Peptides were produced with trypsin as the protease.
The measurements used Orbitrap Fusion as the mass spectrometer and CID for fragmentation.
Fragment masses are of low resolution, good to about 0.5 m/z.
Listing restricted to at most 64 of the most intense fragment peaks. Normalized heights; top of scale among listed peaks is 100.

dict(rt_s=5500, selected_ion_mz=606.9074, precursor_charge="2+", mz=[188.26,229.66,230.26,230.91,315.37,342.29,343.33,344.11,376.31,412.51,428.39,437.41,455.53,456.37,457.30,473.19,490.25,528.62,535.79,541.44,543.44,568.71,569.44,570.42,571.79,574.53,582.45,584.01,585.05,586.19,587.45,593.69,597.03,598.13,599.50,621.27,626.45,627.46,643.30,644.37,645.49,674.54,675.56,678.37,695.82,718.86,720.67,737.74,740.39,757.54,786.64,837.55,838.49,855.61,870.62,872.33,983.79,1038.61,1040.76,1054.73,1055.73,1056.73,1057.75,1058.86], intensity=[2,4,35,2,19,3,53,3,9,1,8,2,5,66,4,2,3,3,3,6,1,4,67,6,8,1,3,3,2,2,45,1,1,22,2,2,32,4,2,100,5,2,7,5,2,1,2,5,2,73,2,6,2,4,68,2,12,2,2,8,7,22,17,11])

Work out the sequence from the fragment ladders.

Precursor record: m/z 606.9074 | charge 2+ | neutral mass 1211.800 Da.

The y ladder begins at 19.018 (water plus a proton) and is read from the C-terminus:
y1 376.31: +357.29 = K(+229.16)
y2 490.25: +113.94 = N
y3 587.45: +97.20 = P
y4 644.37: +56.92 = G
y5 757.54: +113.17 = L/I
y6 870.62: +113.08 = L/I
Whole peptide (MH+) minus the last y ion: 342.19 = L/I with the terminal +229.16

We read the b series from the N-terminus, starting from a proton (1.007):
b1 343.33: +342.32 = L/I with the terminal +229.16
b2 456.37: +113.04 = L/I
b3 569.44: +113.07 = L/I
b4 626.45: +57.01 = G
b6 837.55: +211.10 = tentatively N + P, order unknown
Beyond the last b ion, up to the whole peptide (MH+, less water): 357.25 = K(+229.16)

The match is the peptide [+229.1629]-IILGPNK[+229.1629]. Its calculated mass is 1211.801 Da. Telling L from I takes more than these masses.

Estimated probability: 0.99
Assigned peaks:
644.37: y4
757.54: y5
870.62: y6
569.44: b3
456.37: b2
343.33: b1
587.45: y3
626.45: b4
598.13: precursor-H2O++
315.37: a1
376.31: y1
428.39: a2
541.44: a3
837.55: b6
645.49: y4 13C
457.30: b2 13C
490.25: y2
838.49: b6 13C